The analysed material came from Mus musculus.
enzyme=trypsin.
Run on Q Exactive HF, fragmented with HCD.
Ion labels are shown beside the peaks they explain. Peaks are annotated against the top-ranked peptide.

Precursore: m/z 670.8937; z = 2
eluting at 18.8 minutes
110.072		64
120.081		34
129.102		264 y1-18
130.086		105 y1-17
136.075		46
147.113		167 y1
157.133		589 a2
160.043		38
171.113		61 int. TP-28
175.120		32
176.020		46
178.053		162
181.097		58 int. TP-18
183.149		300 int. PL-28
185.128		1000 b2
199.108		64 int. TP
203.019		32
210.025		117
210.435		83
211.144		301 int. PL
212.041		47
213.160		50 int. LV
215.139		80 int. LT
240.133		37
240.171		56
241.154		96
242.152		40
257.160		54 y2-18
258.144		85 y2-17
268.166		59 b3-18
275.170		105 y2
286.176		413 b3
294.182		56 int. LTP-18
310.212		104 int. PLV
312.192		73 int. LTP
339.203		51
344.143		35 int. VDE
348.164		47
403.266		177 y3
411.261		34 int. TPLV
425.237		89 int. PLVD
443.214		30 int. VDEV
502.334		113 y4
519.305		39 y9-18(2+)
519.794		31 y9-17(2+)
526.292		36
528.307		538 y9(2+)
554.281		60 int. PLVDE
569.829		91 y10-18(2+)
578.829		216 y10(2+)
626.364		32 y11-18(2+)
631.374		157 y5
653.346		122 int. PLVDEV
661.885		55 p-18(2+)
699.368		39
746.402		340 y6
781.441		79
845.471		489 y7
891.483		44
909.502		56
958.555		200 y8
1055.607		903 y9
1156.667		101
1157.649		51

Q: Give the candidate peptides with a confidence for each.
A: ALTPLVDEVKQK
Certainty: 0.99

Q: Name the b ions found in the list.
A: b2 and b3.

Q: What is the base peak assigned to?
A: Assignment for m/z 185.128: b2, i.e. the first 2 residues (AL), charge 1+.

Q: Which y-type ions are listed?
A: y1, y2, y3, y4, y5, y6, y7, y8, y9 and y10.

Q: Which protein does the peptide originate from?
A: Testis-specific serine kinase substrate (Tsks, O54887), residues 464 to 475.